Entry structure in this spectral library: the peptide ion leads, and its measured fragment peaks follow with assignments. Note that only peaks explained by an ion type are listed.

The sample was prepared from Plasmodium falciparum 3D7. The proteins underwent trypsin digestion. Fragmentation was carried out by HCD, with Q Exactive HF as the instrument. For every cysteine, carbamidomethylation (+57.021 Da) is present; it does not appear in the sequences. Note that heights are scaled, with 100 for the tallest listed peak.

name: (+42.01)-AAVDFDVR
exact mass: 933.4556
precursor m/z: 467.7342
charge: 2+
MZ	Rel. Int.	annotation
72.081	77	imm V
86.060	7	a1
114.055	10	b1
120.081	22	imm F
143.118	30	int. AV-CO
171.113	9	int. AV
175.119	22	y1
185.092	32	b2
187.107	6	int. VD-CO
215.103	5	int. VD
256.167	6	a3
257.159	7	y2-NH3
274.187	100	y2
378.129	8	int. DFD
389.213	5	y3
536.283	17	y4
651.308	46	y5
750.379	9	y6
821.410	5	y7
//
Certainty: secure

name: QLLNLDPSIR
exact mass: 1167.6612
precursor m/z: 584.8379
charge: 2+
MZ	Rel. Int.	annotation
84.045	7	imm Q-NH3
86.097	47	imm L/I
101.071	6	a1
175.119	12	y1
200.139	4	int. LN-CO
214.155	24	a2
224.139	12	b2-H2O
228.134	9	int. LN
242.149	8	b2
337.222	3	b3-H2O
338.207	4	b3-NH3
355.233	5	b3
455.263	6	y4-NH3
472.287	100	y4
587.314	6	y5
679.376	5	b6-H2O
700.398	4	y6
814.440	11	y7
927.523	14	y8
//
Certainty: secure